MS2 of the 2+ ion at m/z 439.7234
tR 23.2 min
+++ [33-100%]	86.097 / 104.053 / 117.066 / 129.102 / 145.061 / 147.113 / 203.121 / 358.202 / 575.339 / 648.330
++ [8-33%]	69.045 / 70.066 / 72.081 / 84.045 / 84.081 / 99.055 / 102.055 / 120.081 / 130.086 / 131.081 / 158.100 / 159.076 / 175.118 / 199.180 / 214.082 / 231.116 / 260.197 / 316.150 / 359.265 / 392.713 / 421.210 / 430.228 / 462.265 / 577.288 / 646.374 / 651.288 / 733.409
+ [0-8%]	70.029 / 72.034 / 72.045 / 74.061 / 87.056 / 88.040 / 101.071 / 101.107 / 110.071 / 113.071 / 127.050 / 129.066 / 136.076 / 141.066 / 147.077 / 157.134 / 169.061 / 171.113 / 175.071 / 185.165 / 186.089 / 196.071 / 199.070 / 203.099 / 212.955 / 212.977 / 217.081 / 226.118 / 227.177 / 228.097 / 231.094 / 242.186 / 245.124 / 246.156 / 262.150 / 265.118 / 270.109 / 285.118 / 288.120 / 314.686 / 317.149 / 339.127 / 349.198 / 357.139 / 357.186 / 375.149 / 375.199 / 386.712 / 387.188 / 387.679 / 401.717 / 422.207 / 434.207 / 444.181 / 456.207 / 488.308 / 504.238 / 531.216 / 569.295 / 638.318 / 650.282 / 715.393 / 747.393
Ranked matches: {"MVADTVSR": "near certain"}
Modified residues: none; Chemical formula: C35H63N11O13S; Monoisotopic mass: 877.4328 Da; Mass error: -0.6 ppm; Share of listed intensity explained: 27%; Taxon: Bos taurus; Observed mass: 877.432 Da
Peak labels:
- y1, 175.118
- y2, 262.150
- y4, 462.265
- y5, 577.288
- y6, 648.330
- y7, 747.393
- b2, 231.116
- y2-17, 245.124
- y6-17^2, 316.150
- a2, 203.121
- int(ADT-18), 270.109
- int(ADT), 288.120
- int(VADT), 387.188
- imm(V), 72.081
- imm(T), 74.061
- imm(D), 88.040
- imm(M), 104.053
Likely interfering peptide: GSSASEVLK, 2+, precursor 439.23. Ions: b2 145.061, y1 147.113, y2 260.197, y3 359.265, y4 488.308, y5 575.339, y6 646.374, y7 733.409

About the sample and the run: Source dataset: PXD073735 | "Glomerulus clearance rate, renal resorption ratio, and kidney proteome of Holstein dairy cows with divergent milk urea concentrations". Taxon: Bos taurus. Conditions of this sample: strain: German Holstein; material: kidney cortex and medulla; medium: total mixed ration, 15% crude protein. Protease for the digest: trypsin. Which instrument? Q Exactive HF.